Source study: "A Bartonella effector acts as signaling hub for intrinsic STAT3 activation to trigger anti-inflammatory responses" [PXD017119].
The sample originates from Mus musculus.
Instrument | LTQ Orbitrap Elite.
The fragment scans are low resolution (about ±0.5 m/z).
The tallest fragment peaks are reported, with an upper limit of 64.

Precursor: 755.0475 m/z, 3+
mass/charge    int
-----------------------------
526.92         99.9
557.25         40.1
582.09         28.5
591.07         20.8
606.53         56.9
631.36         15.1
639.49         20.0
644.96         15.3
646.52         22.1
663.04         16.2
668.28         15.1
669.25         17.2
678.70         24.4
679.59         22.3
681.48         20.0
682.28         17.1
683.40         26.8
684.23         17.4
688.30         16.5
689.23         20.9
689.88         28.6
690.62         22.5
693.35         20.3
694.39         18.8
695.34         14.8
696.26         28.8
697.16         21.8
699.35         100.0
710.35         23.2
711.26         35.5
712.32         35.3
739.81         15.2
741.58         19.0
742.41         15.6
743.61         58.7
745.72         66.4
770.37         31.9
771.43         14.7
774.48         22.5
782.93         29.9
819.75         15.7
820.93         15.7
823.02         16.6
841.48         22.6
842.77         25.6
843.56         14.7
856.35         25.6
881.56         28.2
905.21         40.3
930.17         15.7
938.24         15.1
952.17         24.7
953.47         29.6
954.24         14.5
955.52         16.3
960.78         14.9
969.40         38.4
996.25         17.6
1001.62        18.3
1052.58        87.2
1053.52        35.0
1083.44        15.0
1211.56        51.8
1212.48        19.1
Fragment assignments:
699.35	y6
770.37	y7
841.48	y8
955.52	y9
1052.58	y10
526.92	y10^2
591.07	y11^2
693.35	b6
856.35	b7
969.40	b8
1083.44	b9
1211.56	b10
606.53	b10^2
952.17	b17^2
1001.62	b18^2
557.25	b10-H3PO4^2
663.04	b12-H3PO4^2
771.43	y7 M+1
1053.52	y10 M+1
1212.48	b10 M+1
Ranked matches:
#1 RAAS(+79.97)LNYLNQPNAAPLQVSR: probable
#2 RAASLNY(+79.97)LNQPNAAPLQVSR: unlikely
PTMs: phosphorylation on S4
Chemical formula: C94H156N31O32P
Monoisotopic mass: 2262.1270 Da
Protein match: Kinesin light chain 4 (Klc4, Q9DBS5)
Location: 587-606
Taxon: Mus musculus